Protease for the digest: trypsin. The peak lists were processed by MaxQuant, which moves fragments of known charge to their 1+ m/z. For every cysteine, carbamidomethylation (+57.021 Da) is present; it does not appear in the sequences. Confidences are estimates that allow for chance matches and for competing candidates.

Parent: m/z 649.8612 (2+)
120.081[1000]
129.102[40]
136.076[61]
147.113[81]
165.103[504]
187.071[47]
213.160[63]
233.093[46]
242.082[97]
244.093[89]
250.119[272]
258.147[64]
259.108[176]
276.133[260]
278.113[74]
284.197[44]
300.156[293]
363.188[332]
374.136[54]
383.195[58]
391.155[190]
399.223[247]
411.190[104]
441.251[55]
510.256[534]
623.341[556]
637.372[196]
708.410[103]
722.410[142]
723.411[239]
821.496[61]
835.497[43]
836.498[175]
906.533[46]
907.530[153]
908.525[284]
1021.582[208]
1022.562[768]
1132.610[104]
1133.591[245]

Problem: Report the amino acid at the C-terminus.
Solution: It is lysine (K).

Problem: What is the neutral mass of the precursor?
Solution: Taking the proton mass 1.00728 off the m/z and then multiplying by 2 gives 1297.708 Da.

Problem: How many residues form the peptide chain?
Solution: Residues: 11.

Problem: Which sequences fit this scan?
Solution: NYLSLAPVFFK
Reliability: firm
Not ruled out: nothing close

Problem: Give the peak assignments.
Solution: y1 = 147.11; y3 = 441.25; y5 = 637.37; y6 = 708.41; y7 = 821.50; y8 = 908.53; b2 = 278.11; y1-H2O = 129.10; a2 = 250.12; immonium F = 120.08; immonium Y = 136.08

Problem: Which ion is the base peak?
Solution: m/z 120.081 is due to immonium F, that is, the immonium ion of phenylalanine.

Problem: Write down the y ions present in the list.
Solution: y1, y3, y5, y6, y7 and y8.